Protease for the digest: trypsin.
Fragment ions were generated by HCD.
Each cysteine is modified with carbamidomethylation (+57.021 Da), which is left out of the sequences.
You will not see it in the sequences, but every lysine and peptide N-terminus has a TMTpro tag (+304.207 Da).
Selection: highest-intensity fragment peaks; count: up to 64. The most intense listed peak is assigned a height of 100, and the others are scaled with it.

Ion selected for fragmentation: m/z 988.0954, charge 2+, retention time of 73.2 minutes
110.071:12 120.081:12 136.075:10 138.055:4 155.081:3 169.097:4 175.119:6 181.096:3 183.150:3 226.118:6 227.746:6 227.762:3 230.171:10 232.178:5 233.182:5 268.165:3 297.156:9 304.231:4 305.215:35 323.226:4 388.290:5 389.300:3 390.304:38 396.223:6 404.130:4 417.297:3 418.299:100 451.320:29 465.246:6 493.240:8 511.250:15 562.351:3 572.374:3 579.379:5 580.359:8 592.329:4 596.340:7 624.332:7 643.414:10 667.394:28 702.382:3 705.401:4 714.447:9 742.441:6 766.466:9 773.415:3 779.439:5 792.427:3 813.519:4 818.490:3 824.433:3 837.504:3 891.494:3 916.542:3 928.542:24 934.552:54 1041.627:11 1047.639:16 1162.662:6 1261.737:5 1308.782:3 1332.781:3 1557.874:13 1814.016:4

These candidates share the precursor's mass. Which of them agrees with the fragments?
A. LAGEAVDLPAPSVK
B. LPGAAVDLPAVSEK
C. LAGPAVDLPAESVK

LPGAAVDLPAVSEK, listed as B.

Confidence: firm
Matched peaks: 155.081 (int. PG); 169.097 (int. PA); 226.118 (int. PGA); 268.165 (int. PAV); 297.156 (int. PGAA); 305.215 (intact tag); 390.304 (a(1)); 396.223 (int. PGAAV); 418.299 (b(1)); 451.320 (y(1)); 511.250 (int. PGAAVD); 562.351 (y(2)-H2O); 572.374 (b(3)); 580.359 (y(2)); 643.414 (b(4)); 667.394 (y(3)); 714.447 (b(5)); 766.466 (y(4)); 779.439 (y(13)++); 813.519 (b(6)); 837.504 (y(5)); 916.542 (y(6)-H2O); 928.542 (b(7)); 934.552 (y(6)); 1041.627 (b(8)); 1047.639 (y(7)); 1162.662 (y(8)); 1261.737 (y(9)); 1308.782 (b(11)); 1332.781 (y(10)); 1557.874 (y(13))